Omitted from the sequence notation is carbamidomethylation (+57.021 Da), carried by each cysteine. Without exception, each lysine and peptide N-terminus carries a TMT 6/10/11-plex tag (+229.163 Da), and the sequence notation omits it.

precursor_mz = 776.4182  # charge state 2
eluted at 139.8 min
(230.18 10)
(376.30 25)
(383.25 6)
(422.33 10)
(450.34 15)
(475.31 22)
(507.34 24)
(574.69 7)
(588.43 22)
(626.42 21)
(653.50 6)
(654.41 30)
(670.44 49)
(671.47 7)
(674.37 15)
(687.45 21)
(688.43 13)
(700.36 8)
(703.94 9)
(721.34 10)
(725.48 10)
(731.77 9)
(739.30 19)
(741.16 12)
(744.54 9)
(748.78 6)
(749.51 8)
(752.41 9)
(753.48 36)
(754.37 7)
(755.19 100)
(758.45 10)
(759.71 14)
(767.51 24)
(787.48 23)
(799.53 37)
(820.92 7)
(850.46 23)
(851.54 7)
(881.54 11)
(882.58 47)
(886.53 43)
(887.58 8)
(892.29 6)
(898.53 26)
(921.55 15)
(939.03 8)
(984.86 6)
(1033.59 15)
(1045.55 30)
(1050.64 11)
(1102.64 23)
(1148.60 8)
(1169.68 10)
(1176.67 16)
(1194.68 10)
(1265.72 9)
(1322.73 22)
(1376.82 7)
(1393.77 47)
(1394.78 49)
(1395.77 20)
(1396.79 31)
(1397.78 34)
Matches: {"GYGFVEYMK": "confident"}
Mods: only the fixed ones
Elemental formula: C68[13C]8H112N12[15N]2O18S
Intensity explained: 39%
Backbone bonds with an ion: 6 of 8
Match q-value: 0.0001
Taxon: Homo sapiens
Precursor neutral mass: 1550.822 Da
What each peak is: 376.30 [y1], 422.33 [a2], 450.34 [b2], 507.34 [b3 or y2], 626.42 [a4], 653.50 [y3-NH3], 654.41 [b4], 670.44 [y3], 671.47 [y3 13C], 725.48 [a5], 753.48 [b5], 754.37 [b5 13C], 767.51 [parent-H2O++], 799.53 [y4], 881.54 [y5-NH3], 882.58 [b6], 898.53 [y5], 1045.55 [y6 or b7], 1102.64 [y7], 1148.60 [a8], 1176.67 [b8], 1265.72 [y8]

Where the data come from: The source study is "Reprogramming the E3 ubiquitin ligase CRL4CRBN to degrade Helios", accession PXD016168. Sample origin: Homo sapiens. Sample details: run type: fraction series; strain: Jurkat; material: cells; health: T-cell acute lymphoblastic leukemia cell line; time: 4 hours; tmt channels: vehicle (DMSO) x3, ALV1 1 µM, ALV2 1 µM; fraction: 14. Digested with trypsin. The peptide ions were fragmented by CID; the mass spectrometer was Orbitrap Fusion Lumos. Low-resolution MS/MS; allow 0.5 m/z on fragment masses.